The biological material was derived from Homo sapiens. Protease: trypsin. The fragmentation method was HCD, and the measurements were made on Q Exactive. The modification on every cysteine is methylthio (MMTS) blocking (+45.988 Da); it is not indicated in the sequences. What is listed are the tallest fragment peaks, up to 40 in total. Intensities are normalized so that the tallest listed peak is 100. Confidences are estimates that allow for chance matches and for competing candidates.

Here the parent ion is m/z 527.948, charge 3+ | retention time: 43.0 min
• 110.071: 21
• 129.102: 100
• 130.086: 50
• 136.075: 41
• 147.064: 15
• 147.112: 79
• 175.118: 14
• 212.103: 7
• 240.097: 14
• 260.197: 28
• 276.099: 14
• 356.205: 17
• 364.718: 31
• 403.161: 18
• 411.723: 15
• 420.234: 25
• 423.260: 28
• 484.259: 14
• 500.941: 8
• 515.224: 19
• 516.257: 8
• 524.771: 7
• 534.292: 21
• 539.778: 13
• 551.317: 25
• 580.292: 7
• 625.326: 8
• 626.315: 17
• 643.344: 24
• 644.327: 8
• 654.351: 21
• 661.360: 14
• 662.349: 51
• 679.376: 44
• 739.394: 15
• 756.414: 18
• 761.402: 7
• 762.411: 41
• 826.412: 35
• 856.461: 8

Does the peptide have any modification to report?
Yes. To report: oxidation on M7.

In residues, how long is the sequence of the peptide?
Peptide length = 12 residues.

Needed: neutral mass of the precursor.
Mass (neutral) 1580.822 Da, computed as (m/z − 1.00728) × 3.

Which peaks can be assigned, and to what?
y1 +K = 147.11, y2 +L = 260.20, y3 +Y = 423.26, y4 +Q = 551.32, y5 +Q = 679.38, y6 +M[+15.9949] = 826.41, b2(2+) +KK = 129.10, b5 +QEE = 643.34, b8(2+) +LM[+15.9949]Q = 516.26, b9(2+) +Q = 580.29, y1-NH3 = 130.09, y4-NH3 = 534.29, y5-NH3 = 662.35, y6-CH4SO = 762.41, b5-H2O = 625.33, b5-NH3 = 626.32, b6-NH3 = 739.39, int. M[+15.9949]Q = 276.10, imm(Y) = 136.08

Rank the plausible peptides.
* KKQEELM[+15.9949]QQYLK, 99%

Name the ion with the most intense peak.
m/z 129.102 represents b2(2+), namely the first 2 residues (KK), charge 2+.

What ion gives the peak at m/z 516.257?
m/z 516.257 is identified as b8(2+), representing the first 8 residues (KKQEELMQ), charge 2+.